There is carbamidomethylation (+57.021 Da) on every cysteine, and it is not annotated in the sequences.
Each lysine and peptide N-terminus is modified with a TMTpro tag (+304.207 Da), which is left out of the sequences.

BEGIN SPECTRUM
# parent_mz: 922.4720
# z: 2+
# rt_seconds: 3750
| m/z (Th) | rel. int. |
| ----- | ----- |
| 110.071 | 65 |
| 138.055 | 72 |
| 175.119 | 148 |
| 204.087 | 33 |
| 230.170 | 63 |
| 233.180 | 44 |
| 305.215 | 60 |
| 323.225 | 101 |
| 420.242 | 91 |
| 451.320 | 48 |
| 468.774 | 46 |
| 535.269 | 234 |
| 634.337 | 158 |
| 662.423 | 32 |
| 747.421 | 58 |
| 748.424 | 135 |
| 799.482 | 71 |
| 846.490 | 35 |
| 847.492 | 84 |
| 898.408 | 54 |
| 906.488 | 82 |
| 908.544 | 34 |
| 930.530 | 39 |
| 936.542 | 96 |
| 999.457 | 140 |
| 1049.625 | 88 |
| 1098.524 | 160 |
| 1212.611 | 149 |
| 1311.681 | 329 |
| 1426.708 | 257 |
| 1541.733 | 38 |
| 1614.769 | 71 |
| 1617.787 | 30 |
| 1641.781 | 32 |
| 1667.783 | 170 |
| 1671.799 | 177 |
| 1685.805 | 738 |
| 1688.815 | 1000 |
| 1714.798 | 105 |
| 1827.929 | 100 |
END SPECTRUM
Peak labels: y_1 +R (175.119); b_1 +D (420.242); b_2 +D (535.269); b_3 +V (634.337); b_4 +I (747.421); b_5 +V (846.490); cleaved tag (305.215)
Peptide call: DDVIVTASNFSSER (good)
Chemical formula: C72[13C]7H127N19[15N]2O29 | Calculated mass: 1842.9284 Da | Precursor error: +0.6 ppm | Intensity explained: 14% | Backbone bonds with an ion: 6 of 13 | Precursor neutral mass: 1842.929 Da | Stretches of unproven order: T6-E13

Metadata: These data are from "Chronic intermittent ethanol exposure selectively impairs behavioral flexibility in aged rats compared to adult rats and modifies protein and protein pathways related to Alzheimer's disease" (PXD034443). The origin of the sample is Rattus norvegicus. Sample details: material: hippocampus; time: aged (70 weeks old at start); tmt mix: ethanol gavage and water gavage rats; fraction: 16. The enzyme used for digestion was trypsin. Instrument of acquisition: Q Exactive HF.